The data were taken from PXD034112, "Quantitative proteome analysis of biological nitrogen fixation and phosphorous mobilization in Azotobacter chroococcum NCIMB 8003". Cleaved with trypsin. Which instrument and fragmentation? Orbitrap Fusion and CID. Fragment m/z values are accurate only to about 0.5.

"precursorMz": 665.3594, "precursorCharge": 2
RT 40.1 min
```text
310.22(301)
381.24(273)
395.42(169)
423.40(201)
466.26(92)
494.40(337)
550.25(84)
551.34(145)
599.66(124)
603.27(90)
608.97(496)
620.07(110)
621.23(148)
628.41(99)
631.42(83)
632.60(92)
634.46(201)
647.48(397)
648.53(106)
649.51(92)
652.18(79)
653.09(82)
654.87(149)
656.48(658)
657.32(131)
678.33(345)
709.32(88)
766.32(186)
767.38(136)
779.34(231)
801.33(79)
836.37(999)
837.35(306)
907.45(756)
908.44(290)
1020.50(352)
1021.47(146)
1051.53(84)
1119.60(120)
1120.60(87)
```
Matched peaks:
550.25  y4
621.23  y5
678.33  y6
779.34  y7
836.37  y8
907.45  y9
1020.50  y10
1119.60  y11
608.97  y12^2
310.22  b3
423.40  b4
494.40  b5
551.34  b6
709.32  b8
603.27  y5-18
634.46  b7-18
466.26  a5
656.48  prec-18^2
837.35  y8 13C
908.44  y9 13C
1021.47  y10 13C
1120.60  y11 13C
Possible sequences:
1. IPVIAGTGANC[+57.0215]TR, probability 99%
Chemical formula: C55H96N18O18S
Calculated monoisotopic mass: 1328.6871 Da
Bonds covered: 9 of 12
Order taken from the database: N10-R13